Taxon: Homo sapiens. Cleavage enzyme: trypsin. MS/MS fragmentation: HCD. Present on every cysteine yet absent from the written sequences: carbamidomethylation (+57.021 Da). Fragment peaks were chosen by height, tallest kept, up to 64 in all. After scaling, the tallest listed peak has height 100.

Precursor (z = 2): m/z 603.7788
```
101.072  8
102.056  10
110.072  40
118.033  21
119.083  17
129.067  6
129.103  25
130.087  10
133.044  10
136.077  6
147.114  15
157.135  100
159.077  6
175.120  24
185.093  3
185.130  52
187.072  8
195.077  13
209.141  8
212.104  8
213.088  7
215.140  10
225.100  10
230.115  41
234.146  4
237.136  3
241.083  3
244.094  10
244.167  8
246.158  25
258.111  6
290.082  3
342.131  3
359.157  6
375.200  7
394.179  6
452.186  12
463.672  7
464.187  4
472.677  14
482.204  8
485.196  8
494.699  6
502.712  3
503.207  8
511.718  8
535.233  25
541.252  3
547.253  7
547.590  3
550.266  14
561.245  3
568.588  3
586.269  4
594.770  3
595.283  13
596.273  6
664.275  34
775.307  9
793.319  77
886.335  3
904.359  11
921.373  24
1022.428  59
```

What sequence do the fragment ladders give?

A neutral mass of 1205.543 Da follows from the precursor at m/z 603.7788 with charge 2+.

y series | from C-terminus | start H2O + H+ (19.018):
y1 175.120: +156.102 = R
y2 246.158: +71.038 = A
y3 375.200: +129.042 = E
y4 535.233: +160.033 = C(+57.02)
y5 664.275: +129.042 = possibly E
y6 793.319: +129.044 = E
y7 921.373: +128.054 = Q
y8 1022.428: +101.055 = T
End of the y ladder to MH+: 184.12 = a gap (could be A + L/I, in either order)

Partial sequence: [gap 184.12]TQE[gap 129.042]CEAR.

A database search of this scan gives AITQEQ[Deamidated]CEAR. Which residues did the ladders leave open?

The gap of 184.12 is AI, calculated 184.121.
The gap of 129.042 is Q[Deamidated], calculated 129.043.
Whole peptide: calculated 1205.535 Da, measured 1205.543.

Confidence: 99%
Peaks accounted for: 175.120 -> y1; 246.158 -> y2; 375.200 -> y3; 535.233 -> y4; 664.275 -> y5; 793.319 -> y6; 921.373 -> y7; 1022.428 -> y8; 511.718 -> y8^2+; 185.130 -> b2; 775.307 -> y6-H2O; 904.359 -> y7-NH3; 452.186 -> y7-H2O^2+; 502.712 -> y8-H2O^2+; 503.207 -> y8-NH3^2+; 157.135 -> a2; 594.770 -> parent-H2O^2+; 212.104 -> internal-TQ-H2O; 215.140 -> internal-IT; 230.115 -> internal-TQ; 258.111 -> internal-QE; 290.082 -> internal-Q[Deamidated]C; 359.157 -> internal-TQE; 101.072 -> imm. Q; 102.056 -> imm. E; 133.044 -> imm. C(cam)